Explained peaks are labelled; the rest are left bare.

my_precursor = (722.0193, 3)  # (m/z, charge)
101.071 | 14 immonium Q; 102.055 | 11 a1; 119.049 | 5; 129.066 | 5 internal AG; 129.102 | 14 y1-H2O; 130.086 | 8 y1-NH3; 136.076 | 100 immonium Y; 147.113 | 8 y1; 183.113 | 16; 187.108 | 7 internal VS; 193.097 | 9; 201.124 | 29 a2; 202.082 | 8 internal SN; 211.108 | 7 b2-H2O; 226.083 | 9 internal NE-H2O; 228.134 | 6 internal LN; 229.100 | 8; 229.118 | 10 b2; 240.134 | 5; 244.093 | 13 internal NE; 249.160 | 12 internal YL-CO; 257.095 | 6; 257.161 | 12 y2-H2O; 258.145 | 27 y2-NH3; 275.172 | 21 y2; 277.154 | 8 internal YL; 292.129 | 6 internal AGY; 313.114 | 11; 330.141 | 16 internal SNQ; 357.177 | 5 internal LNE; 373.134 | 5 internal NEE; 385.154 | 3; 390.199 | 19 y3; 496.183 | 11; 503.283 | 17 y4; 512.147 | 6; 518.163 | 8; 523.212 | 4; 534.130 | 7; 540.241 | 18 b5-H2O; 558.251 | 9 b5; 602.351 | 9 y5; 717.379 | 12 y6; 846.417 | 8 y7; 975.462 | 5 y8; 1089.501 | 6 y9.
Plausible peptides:
1. EVSNQIAGYLNEEDVLDQK | 99%
Modifications: none | Matched intensity: 82% | Cleavages seen: 11 of 18 | Protein match: Lactoperoxidase (Lpo, A0ABK0KX43) | Species: Rattus norvegicus | Observed mass: 2163.036 Da | Order not fixed by the main ion series: E1-V2, S3-Q5, I6-L10

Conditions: The sample was obtained from Rattus norvegicus. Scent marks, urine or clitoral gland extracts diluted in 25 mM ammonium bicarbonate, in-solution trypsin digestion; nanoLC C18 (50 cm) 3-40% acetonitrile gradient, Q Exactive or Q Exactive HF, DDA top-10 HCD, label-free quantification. Conditions of this sample: method: nanoLC-MS/MS, data-dependent acquisition, label-free. The enzyme used for digestion was trypsin.